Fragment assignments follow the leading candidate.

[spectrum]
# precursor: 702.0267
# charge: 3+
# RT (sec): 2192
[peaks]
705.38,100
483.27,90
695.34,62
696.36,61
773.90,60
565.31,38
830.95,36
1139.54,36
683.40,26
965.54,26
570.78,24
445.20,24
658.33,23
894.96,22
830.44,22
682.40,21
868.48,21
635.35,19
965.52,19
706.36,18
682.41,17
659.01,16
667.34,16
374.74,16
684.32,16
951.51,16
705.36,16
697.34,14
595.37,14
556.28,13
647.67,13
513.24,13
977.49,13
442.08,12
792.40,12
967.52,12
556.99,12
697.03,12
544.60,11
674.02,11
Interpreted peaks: y5 595.37; y6 +S 682.40; y7 +W 868.48; y8 +P 965.54; y8 2+ 483.27; y12 2+ 705.36; y13 2+ +H 773.90; y14 2+ +L 830.44; y15 2+ +E 894.96; y16 2+ +L 951.51; b6 695.34; b7 +P 792.40; b10 +PSY 1139.54; y9-NH3 2+ 556.28; a6 667.34; prec-NH3 3+ 696.36; y14 2+ 13C 830.95
Likeliest peptide: SDLELHPPSYPWSHRGLL - 99%
Chemical formula: C97H142N26O27
Calculated mass: 2103.0538 Da
Matched intensity: 53%
Bond coverage: 10 of 17
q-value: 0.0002
From protein: Cytochrome c1, heme protein, mitochondrial (Cyc1, Q9D0M3)
Location: 85-102
Organism: Mus musculus
Measured neutral mass: 2103.058 Da
Residues the ladder does not order: S1-D2, P8-Y10, H14-L18

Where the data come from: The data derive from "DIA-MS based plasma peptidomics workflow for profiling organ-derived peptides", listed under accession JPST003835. The sample analysed here came from Mus musculus. Conditions of this sample: material: liver; extract: endogenous peptide extract. These are peptides measured without any protease digest. Instrument of acquisition: timsTOF HT.